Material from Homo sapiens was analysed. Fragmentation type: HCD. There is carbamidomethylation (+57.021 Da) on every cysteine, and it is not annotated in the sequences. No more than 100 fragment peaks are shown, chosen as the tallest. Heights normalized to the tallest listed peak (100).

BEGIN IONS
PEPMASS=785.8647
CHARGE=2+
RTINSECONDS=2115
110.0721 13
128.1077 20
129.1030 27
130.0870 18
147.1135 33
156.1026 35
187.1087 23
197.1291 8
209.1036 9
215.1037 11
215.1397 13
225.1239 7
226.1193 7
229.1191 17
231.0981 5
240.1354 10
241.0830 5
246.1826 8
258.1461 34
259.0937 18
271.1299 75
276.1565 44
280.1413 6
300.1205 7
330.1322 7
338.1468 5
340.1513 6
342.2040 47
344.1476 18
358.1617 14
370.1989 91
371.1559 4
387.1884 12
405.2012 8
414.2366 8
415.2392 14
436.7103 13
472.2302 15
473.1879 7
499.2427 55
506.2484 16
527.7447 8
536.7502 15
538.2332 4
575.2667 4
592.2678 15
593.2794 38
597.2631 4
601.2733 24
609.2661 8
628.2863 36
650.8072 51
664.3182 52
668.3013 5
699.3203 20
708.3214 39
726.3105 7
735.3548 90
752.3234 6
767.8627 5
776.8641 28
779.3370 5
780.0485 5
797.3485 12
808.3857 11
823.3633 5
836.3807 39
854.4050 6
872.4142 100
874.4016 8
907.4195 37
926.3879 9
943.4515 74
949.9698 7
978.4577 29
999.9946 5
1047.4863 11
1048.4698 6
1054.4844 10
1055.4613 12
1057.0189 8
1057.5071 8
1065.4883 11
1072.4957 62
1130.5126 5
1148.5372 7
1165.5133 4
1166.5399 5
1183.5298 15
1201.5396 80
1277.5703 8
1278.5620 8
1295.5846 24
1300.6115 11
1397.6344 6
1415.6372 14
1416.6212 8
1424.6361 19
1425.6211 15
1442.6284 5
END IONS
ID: [+42.0106]-LDVEEAHAASTEEK, 99%
Modifications: acetylation on the N-terminus
Calculated mass: 1569.7158 Da
Error: -0.6 ppm
Share of listed intensity explained: 87%
Order not fixed by the main ion series: none
Peak assignments: 147.1135 -> y1+ +K, 276.1565 -> y2+ +E, 405.2012 -> y3+ +E, 506.2484 -> y4+ +T, 593.2794 -> y5+ +S, 664.3182 -> y6+ +A, 735.3548 -> y7+ +A, 872.4142 -> y8+ +H, 436.7103 -> y8++, 943.4515 -> y9+ +A, 472.2302 -> y9++, 1072.4957 -> y10+ +E, 536.7502 -> y10++, 1201.5396 -> y11+ +E, 601.2733 -> y11++, 1300.6115 -> y12+ +V, 650.8072 -> y12++, 1415.6372 -> y13+ +D, 708.3214 -> y13++, 156.1026 -> b1+ +[+42.0106]-L, 271.1299 -> b2+ +D, 370.1989 -> b3+ +V, 499.2427 -> b4+ +E, 628.2863 -> b5+ +E, 699.3203 -> b6+ +A, 836.3807 -> b7+ +H, 907.4195 -> b8+ +A, 978.4577 -> b9+ +A, 1065.4883 -> b10+ +S, 1166.5399 -> b11+ +T, 1295.5846 -> b12+ +E, 1424.6361 -> b13+ +E, 129.1030 -> y1-H2O+, 130.0870 -> y1-NH3+, 258.1461 -> y2-H2O+, 387.1884 -> y3-H2O+, 575.2667 -> y5-H2O+, 854.4050 -> y8-H2O+, 1054.4844 -> y10-H2O+, 1055.4613 -> y10-NH3+, 527.7447 -> y10-H2O++, 1183.5298 -> y11-H2O+, 592.2678 -> y11-H2O++, 1397.6344 -> y13-H2O+, 1047.4863 -> b10-H2O+, 1148.5372 -> b11-H2O+, 1277.5703 -> b12-H2O+, 128.1077 -> a1+, 342.2040 -> a3+, 808.3857 -> a7+, 776.8641 -> precursor-H2O++, 187.1087 -> int DV-CO, 209.1036 -> int AH, 215.1037 -> int DV, 229.1191 -> int VE, 231.0981 -> int TE, 241.0830 -> int EE-H2O, 259.0937 -> int EE, 280.1413 -> int AHA, 330.1322 -> int EEA, 338.1468 -> int EAH, 340.1513 -> int VEE-H2O, 344.1476 -> int DVE, 358.1617 -> int VEE, 473.1879 -> int DVEE, 110.0721 -> Imm-H